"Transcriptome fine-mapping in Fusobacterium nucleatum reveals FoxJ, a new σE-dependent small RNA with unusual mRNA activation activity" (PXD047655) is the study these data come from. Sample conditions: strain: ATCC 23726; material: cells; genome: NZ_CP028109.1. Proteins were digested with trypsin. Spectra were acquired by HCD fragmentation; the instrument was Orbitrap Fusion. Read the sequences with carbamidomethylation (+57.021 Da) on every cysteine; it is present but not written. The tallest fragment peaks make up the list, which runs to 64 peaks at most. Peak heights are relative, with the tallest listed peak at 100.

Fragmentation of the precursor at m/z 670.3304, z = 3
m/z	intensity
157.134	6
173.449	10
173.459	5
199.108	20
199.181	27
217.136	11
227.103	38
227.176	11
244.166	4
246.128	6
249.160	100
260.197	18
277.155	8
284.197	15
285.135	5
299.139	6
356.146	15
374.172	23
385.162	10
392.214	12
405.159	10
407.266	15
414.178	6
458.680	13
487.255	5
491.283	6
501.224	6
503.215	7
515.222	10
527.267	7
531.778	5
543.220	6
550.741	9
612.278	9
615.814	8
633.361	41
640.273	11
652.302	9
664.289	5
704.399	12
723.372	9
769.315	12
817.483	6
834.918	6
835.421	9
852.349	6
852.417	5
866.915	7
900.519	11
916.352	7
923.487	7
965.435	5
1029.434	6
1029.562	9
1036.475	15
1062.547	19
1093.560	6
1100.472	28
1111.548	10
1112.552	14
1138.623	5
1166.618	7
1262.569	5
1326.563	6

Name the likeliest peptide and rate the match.
YIPEEFHEM[Oxidation]LAPEFLK
ID confidence: very strong, 99%

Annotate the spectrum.
| m/z | ion |
|---|---|
| 260.20 | y2 |
| 407.27 | y3 |
| 633.36 | y5 |
| 704.40 | y6 |
| 817.48 | y7 |
| 1093.56 | y9 |
| 615.81 | y10^2 |
| 866.92 | y14^2 |
| 277.16 | b2 |
| 900.52 | y8-CH4SO |
| 1029.56 | y9-CH4SO |
| 1166.62 | y10-CH4SO |
| 834.92 | y14-CH4SO^2 |
| 249.16 | a2 |
| 356.15 | int PEE |
| 374.17 | int PEF |
| 414.18 | int EFH |
| 487.26 | int PEFL |
| 503.22 | int PEEF |
| 543.22 | int EEFH |
| 640.27 | int PEEFH |
| 769.32 | int PEEFHE |
| 835.42 | y14-CH4SO^2 iso1 |